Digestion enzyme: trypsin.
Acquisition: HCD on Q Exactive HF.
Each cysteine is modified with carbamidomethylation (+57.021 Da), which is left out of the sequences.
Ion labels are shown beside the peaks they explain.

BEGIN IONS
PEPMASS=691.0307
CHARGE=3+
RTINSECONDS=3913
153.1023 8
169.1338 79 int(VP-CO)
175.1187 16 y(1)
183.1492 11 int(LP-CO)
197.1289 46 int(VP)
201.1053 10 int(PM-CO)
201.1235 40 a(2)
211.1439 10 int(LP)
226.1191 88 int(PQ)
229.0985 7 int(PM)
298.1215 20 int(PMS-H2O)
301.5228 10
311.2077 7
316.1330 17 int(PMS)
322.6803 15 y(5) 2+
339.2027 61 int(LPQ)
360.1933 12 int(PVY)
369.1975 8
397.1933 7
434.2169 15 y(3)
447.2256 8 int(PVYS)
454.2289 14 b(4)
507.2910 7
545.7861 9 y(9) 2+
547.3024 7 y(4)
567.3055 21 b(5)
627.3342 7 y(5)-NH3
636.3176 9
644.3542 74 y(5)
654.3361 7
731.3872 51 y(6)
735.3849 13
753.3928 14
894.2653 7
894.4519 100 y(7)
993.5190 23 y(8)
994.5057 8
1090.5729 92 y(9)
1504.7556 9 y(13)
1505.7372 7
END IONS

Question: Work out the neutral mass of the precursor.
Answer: Using (m/z − 1.00728) × 3, the mass is 2070.070 Da.

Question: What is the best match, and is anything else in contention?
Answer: DLPQLPMSVPVYSPIMQR
Assignment confidence: near certain, 99%

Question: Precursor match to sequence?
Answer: That is an error of +2.9 ppm, since the calculated m/z is 691.0287.

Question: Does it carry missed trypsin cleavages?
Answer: Count: 0.

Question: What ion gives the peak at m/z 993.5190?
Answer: You are looking at y(8) at m/z 993.5190, which corresponds to the last 8 residues (VYSPIMQR), charge 1+.